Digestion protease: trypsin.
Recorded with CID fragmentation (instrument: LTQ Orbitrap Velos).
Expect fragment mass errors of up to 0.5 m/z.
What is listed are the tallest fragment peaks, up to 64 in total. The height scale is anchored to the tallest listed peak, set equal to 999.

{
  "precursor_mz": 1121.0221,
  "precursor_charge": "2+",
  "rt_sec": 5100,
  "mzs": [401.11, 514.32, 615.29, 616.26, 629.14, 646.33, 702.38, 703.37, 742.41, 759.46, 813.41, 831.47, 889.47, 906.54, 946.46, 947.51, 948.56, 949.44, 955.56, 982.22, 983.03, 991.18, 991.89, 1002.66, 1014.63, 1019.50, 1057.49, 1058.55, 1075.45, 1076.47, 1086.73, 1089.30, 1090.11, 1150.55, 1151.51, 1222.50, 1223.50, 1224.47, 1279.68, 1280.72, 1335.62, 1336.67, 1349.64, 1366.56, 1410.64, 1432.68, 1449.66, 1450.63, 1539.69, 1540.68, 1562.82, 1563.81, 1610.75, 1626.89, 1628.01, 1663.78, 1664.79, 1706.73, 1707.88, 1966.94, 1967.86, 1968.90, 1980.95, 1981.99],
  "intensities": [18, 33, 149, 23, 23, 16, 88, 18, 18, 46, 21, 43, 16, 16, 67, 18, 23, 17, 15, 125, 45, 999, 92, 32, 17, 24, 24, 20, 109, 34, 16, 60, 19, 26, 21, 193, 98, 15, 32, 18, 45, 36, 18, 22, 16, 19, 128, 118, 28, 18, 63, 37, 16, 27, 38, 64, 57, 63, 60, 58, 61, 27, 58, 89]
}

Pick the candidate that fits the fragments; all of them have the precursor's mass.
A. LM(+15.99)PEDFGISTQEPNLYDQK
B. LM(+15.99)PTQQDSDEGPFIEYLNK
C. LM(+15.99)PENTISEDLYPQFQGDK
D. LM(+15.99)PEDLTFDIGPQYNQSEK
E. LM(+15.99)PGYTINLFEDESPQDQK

LM(+15.99)PGYTINLFEDESPQDQK, listed as E. b and y ion matches: 3 for A, 2 for B, 5 for C, 2 for D and 18 for E.

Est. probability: 99%
Identified fragments: y17^2 = 991.18, y10 = 1222.50, y5 = 615.29, y12 = 1449.66, y17-H2O^2 = 982.22, y12 13C = 1450.63, y9 = 1075.45, y10 13C = 1223.50, y6 = 702.38, y8 = 946.46, y14 = 1663.78, y13 = 1562.82, b15-NH3 = 1706.73, b17 13C = 1967.86, b15-NH3 13C = 1707.88, y17 = 1980.95, b17 = 1966.94, y14 13C = 1664.79, y11 = 1335.62, y7 = 831.47, y13 13C = 1563.81, y11 13C = 1336.67, y9 13C = 1076.47, b9-NH3 = 1002.66, b13 = 1539.69, b14 = 1626.89, b9 = 1019.50, y9-H2O = 1057.49, y5 13C = 616.26, y7-H2O = 813.41, y12-NH3 = 1432.68, y6 13C = 703.37, b13 13C = 1540.68, y8 13C = 947.51, b8-NH3 = 889.47, b12 = 1410.64